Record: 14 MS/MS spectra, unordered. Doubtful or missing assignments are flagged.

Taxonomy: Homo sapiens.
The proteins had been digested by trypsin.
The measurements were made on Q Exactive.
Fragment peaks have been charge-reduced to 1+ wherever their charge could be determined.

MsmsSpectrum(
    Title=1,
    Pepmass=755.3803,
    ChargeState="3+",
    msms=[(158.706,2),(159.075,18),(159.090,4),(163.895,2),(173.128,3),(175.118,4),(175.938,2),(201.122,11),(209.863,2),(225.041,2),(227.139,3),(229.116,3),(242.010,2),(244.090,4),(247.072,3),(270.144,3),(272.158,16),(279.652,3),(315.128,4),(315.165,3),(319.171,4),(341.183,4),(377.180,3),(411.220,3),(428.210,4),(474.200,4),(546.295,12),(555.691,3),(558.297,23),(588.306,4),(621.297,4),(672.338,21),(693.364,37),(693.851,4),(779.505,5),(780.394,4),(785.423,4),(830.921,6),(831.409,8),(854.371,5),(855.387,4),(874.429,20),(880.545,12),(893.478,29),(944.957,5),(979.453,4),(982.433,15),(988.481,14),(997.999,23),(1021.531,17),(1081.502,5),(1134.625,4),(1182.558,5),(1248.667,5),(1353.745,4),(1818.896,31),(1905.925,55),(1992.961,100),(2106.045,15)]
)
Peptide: no confident match
Observed mass: 2263.119 Da

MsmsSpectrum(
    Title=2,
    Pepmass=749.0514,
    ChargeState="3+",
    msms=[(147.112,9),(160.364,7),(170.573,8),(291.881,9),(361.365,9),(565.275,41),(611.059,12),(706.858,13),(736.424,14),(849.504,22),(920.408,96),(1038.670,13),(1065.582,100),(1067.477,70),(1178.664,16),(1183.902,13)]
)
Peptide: HIQDAPEEFISELAEYLIK - 90%
Formula: C103H157N23O33
Bond coverage: 7 of 18
Organism: Homo sapiens
Observed mass: 2244.132 Da
Order not fixed by the main ion series: H1-A5, P6-E8, S11-E12, A14-I18
Assignments: {"y1": 147.112, "b5": 565.275, "y6": 736.424, "y7": 849.504, "b8": 920.408, "y9": 1065.582, "b9": 1067.477, "y10": 1178.664}

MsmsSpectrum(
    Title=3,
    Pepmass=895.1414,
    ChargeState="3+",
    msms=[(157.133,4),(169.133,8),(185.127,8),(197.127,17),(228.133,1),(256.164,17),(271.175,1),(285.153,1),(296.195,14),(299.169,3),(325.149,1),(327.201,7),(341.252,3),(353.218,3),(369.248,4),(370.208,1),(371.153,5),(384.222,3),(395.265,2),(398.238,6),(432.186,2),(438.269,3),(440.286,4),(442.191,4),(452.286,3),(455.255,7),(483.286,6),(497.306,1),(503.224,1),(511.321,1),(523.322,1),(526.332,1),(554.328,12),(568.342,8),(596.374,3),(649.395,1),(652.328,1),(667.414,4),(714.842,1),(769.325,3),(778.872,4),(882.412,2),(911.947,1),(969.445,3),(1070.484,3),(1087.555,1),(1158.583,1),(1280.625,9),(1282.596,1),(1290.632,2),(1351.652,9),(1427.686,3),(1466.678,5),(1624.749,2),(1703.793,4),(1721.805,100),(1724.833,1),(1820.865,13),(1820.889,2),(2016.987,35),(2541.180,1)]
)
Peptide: AIAIAAGVPVVPGTDAPITSLHEAHEF - 99%
Formula: C122H191N31O37
Bond coverage: 19 of 26
Organism: Homo sapiens
Observed mass: 2682.402 Da
Order not fixed by the main ion series: A1-I2, P9-V10, G13-T14, P17-I18, H22-E23, H25-F27
Assignments: {"a2": 157.133, "internal-VP-CO": 169.133, "b2": 185.127, "internal-VP": 197.127, "internal-AGV": 228.133, "b3": 256.164, "internal-VPV": 296.195, "internal-AAGV": 299.169, "internal-AIAA": 327.201, "a4": 341.252, "internal-GVPV": 353.218, "b4": 369.248, "internal-PGTD": 371.153, "internal-VPVV": 395.265, "y3": 432.186, "b5": 440.286, "internal-PGTDA": 442.191, "y4": 503.224, "b6": 511.321, "b7": 568.342, "b8-H2O": 649.395, "b8": 667.414, "y6": 769.325, "y7": 882.412, "y8": 969.445, "y9": 1070.484, "y11": 1280.625, "y12": 1351.652, "y13": 1466.678, "y15": 1624.749, "y16-H2O": 1703.793, "y16": 1721.805, "y17": 1820.889, "y19": 2016.987}

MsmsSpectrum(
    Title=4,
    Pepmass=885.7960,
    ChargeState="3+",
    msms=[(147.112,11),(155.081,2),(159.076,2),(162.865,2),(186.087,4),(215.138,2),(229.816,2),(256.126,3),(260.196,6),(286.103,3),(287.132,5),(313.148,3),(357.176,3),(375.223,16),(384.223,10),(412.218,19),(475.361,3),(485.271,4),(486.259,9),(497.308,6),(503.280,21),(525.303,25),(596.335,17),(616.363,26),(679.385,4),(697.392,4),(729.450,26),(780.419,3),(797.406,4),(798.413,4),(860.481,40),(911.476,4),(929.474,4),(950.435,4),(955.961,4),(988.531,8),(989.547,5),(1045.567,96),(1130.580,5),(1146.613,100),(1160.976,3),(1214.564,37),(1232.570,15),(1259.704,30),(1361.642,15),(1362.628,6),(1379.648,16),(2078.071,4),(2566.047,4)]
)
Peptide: GPTGVIATTM[+15.9949]TDSFLTGQMLLQDLK isolated at M+1 - 90%
Formula: C115H192N28O39S2
Bond coverage: 18 of 24
Organism: Homo sapiens
Observed mass: 2654.366 Da (M+1 peak)
Order not fixed by the main ion series: G1-P2, T9-F14
Assignments: {"y1": 147.112, "b2": 155.081, "internal-TG": 159.076, "internal-GQ": 186.087, "internal-LT": 215.138, "b3": 256.126, "y2": 260.196, "internal-TGQ": 287.132, "b4": 313.148, "internal-LQD": 357.176, "y3": 375.223, "a5": 384.223, "b5": 412.218, "y4-H2O": 485.271, "y4-NH3": 486.259, "a6": 497.308, "y4": 503.280, "b6": 525.303, "b7": 596.335, "y5": 616.363, "b8-H2O": 679.385, "b8": 697.392, "y6": 729.450, "b9-H2O": 780.419, "y7": 860.481, "y8": 988.531, "y9": 1045.567, "y10": 1146.613, "y11": 1259.704}

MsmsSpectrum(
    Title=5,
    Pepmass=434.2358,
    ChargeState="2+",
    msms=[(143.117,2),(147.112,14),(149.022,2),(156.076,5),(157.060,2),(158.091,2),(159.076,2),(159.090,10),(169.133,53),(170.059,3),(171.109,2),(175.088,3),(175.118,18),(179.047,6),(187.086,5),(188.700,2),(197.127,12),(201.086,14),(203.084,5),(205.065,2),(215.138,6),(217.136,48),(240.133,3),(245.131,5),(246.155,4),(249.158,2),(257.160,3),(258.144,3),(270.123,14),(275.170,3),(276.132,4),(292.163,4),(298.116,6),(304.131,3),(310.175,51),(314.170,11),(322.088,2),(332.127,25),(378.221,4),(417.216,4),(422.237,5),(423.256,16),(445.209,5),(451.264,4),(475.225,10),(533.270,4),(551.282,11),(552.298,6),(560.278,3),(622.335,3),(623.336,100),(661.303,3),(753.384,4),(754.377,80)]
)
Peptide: IMAEIYK - 99%
Formula: C40H66N8O11S
Bond coverage: 6 of 6
Organism: Homo sapiens
Observed mass: 866.457 Da
Order not fixed by the main ion series: none
Assignments: {"y1": 147.112, "internal-MA-CO": 175.088, "internal-AE": 201.086, "internal-MA": 203.084, "a2": 217.136, "b2": 245.131, "y2-H2O": 292.163, "y2": 310.175, "internal-AEI": 314.170, "internal-MAE": 332.127, "a4": 417.216, "y3": 423.256, "b4": 445.209, "y4": 552.298, "y5": 623.336, "y6": 754.377}

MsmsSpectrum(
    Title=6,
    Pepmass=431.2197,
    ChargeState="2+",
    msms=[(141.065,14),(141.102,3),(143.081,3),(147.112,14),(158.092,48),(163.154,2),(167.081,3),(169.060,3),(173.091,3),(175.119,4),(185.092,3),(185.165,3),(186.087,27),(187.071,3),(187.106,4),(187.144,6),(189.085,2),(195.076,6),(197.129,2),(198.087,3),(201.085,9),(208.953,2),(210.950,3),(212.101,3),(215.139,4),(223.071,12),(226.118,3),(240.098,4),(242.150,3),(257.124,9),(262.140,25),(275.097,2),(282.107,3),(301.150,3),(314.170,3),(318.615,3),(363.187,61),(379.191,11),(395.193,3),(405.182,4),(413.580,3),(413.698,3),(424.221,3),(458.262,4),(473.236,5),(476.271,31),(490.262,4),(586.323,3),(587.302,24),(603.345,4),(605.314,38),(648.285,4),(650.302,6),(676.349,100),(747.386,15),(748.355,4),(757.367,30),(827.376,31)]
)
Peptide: NAAEITDK - 99%
Formula: C35H60N10O15
Bond coverage: 7 of 7
Observed mass: 860.425 Da
Order not fixed by the main ion series: none
Assignments: {"internal-AA": 143.081, "y1": 147.112, "a2": 158.092, "b2-NH3": 169.060, "internal-AE-CO": 173.091, "b2": 186.087, "internal-IT-CO": 187.144, "internal-IT-H2O": 197.129, "internal-AE": 201.085, "internal-IT": 215.139, "b3-NH3": 240.098, "b3": 257.124, "y2": 262.140, "internal-AEI": 314.170, "y3": 363.187, "y4-H2O": 458.262, "y4": 476.271, "y5-H2O": 587.302, "y5": 605.314, "y6": 676.349, "y7": 747.386}

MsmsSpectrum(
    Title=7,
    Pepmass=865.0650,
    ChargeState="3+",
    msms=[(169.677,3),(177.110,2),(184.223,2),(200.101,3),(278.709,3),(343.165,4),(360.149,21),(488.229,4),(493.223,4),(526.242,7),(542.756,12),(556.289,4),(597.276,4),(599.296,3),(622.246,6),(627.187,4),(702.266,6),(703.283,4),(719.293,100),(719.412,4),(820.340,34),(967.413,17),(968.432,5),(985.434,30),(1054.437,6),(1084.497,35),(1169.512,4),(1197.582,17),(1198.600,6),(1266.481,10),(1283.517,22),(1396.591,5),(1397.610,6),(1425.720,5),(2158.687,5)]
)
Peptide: no peptide assigned
Observed mass: 2592.173 Da

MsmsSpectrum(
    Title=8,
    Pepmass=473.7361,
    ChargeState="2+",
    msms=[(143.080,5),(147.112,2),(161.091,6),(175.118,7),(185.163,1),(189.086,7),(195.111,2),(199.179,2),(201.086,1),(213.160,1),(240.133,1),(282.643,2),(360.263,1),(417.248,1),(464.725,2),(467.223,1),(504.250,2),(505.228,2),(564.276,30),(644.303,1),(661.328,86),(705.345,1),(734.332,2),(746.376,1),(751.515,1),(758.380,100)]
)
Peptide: STPPPYER - 99%
Formula: C42H63N11O14
Bond coverage: 5 of 7
Organism: Homo sapiens
Observed mass: 945.458 Da
Order not fixed by the main ion series: S1-T2, Y6-E7
Assignments: {"a2": 161.091, "y1": 175.118, "b2": 189.086, "internal-PP": 195.111, "y4++": 282.643, "precursor-H2O++": 464.725, "y3": 467.223, "y4": 564.276, "y5-NH3": 644.303, "y5": 661.328, "y6": 758.380}

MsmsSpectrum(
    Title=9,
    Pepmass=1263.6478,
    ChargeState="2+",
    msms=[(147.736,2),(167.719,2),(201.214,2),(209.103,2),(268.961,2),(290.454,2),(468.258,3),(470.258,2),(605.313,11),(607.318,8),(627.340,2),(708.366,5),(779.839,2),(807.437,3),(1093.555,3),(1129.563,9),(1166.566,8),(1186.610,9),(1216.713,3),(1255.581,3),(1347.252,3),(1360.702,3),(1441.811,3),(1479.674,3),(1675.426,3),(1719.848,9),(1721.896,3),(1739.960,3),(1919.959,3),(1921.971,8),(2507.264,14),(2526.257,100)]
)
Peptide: LQVEHTVTEEITDVDLVHAQIH - 90%
Formula: C110H176N30O38
Bond coverage: 8 of 21
Organism: Homo sapiens
Observed mass: 2525.281 Da
Order not fixed by the main ion series: L1-E4, T8-E10, I11-V17, A19-Q20, I21-H22
Assignments: {"y4": 468.258, "b4": 470.258, "y5": 605.313, "b5": 607.318, "b6": 708.366, "b7": 807.437, "b20++": 1129.563, "b10": 1166.566, "y12": 1360.702, "y15": 1719.848, "y17": 1919.959, "b17": 1921.971}

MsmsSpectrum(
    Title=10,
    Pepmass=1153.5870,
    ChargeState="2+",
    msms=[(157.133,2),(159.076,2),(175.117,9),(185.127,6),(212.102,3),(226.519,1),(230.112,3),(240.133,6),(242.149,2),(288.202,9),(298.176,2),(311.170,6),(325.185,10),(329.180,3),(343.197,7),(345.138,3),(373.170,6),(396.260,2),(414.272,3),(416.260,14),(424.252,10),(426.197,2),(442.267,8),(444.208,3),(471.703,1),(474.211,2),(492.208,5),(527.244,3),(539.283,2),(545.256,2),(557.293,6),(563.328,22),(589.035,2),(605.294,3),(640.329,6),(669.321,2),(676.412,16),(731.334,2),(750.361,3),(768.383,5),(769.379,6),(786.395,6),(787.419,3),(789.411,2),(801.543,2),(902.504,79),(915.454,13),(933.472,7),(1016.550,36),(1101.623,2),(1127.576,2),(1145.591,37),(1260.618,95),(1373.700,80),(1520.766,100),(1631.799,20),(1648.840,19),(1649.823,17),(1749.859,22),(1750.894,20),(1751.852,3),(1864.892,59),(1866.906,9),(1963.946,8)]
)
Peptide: EIAKLDDFLDLNHKYWER isolated at M+1 - 45% or EIAKDLDFLDLNHKYWER isolated at M+1 - 10%
The peaks leave doubt about the order of one residue pair.
Observed mass: 2305.159 Da (M+1 peak)
Assignments for the leading candidate: {"internal-IA-CO": 157.133, "y1": 175.117, "internal-IA": 185.127, "a4": 414.272, "b4-H2O": 424.252, "b4": 442.267, "b7-NH3": 768.383, "b7-NH3 iso1": 769.379, "b8-NH3": 915.454, "y8-H2O": 1127.576, "y8": 1145.591, "y9": 1260.618, "y10": 1373.700, "y11": 1520.766}

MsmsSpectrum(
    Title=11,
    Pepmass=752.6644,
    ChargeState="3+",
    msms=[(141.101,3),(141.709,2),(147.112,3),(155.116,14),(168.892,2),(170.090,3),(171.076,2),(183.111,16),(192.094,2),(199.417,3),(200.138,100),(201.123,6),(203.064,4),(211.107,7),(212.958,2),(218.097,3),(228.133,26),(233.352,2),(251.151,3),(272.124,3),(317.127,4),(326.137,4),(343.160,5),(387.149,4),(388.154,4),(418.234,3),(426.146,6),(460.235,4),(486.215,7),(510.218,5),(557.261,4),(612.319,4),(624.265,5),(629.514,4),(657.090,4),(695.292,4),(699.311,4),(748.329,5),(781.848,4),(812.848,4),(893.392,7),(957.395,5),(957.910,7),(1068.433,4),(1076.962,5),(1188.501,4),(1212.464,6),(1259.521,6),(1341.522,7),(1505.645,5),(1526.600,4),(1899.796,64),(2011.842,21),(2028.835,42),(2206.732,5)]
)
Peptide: NLDSTTVAIHDEEIYC[+305.0682]K - 35%
Observed mass: 2254.971 Da
Assignments: {"y1": 147.112, "internal-TV-H2O": 183.111, "a2": 200.138, "internal-TV": 201.123, "internal-DS": 203.064, "b2-NH3": 211.107, "b2": 228.133, "internal-IH": 251.151, "b3": 343.160, "y11++": 812.848, "y15": 2028.835}

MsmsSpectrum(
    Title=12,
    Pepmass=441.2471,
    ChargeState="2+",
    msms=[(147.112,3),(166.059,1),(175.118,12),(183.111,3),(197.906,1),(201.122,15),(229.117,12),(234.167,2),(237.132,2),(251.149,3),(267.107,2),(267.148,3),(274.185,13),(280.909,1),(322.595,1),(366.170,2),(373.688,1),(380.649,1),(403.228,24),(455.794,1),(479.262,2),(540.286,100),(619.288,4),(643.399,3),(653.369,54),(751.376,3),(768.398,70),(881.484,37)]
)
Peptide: IDIHEVR - 99%
Formula: C38H64N12O12
Bond coverage: 6 of 6
Organism: Homo sapiens
Observed mass: 880.480 Da
Order not fixed by the main ion series: none
Assignments: {"y1": 175.118, "a2": 201.122, "b2": 229.117, "internal-IH": 251.149, "internal-HE": 267.107, "y2": 274.185, "y3": 403.228, "b4": 479.262, "y4": 540.286, "y5": 653.369, "y6-NH3": 751.376, "y6": 768.398, "precursor": 881.484}

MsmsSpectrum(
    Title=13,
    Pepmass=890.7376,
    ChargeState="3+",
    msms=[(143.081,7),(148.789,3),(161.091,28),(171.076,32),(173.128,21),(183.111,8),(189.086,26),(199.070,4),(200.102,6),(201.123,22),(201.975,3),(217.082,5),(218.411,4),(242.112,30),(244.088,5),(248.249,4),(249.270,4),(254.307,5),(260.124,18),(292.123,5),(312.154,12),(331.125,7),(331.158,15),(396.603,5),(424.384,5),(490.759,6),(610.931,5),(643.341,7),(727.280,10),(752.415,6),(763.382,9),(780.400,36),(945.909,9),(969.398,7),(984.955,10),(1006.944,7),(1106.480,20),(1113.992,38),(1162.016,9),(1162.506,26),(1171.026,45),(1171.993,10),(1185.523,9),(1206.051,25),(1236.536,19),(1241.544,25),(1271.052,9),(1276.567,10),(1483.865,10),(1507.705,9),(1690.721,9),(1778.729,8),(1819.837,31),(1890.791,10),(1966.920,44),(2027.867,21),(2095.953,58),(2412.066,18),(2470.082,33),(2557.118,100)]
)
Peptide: TSAAQAIHPGCGFLSENM[+15.9949]EFAELCK - 80% or TSAAQAIHP[+15.9949]GCGFLSENMEFAELCK - 10%
Same sequence; the site is what is uncertain.
Organism: Homo sapiens
Observed mass: 2669.191 Da
Assignments for the leading candidate: {"a2": 161.091, "b2-H2O": 171.076, "b2": 189.086, "b3-H2O": 242.112, "b3": 260.124, "internal-SEN": 331.125, "b4": 331.158, "b7": 643.341, "b8-NH3": 763.382, "b8": 780.400, "y17++": 945.909, "y8-NH3": 969.398, "y20++": 1106.480, "y21-NH3++": 1162.016, "y22++": 1206.051, "y23++": 1241.544, "y24-NH3++": 1276.567, "y17": 1890.791, "y18": 2027.867}

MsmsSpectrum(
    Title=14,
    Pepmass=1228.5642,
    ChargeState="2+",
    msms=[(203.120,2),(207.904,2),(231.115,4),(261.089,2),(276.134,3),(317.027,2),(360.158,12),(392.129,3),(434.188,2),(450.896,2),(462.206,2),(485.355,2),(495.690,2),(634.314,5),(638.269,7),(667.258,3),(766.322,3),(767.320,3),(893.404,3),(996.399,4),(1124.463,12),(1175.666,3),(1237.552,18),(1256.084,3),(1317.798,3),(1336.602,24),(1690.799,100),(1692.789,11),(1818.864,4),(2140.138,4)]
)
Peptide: VMEMFQPSAVVLQCGSDSLSGDR - 90%
Organism: Homo sapiens
Observed mass: 2455.114 Da
Assignments: {"a2": 203.120, "b2": 231.115, "internal-ME": 261.089, "internal-FQ": 276.134, "b3": 360.158, "internal-MEM": 392.129, "y6": 634.314, "b5": 638.269, "b6": 766.322, "y9": 893.404, "y10": 996.399, "y11": 1124.463, "y12": 1237.552, "y13": 1336.602, "y17": 1690.799, "y18": 1818.864}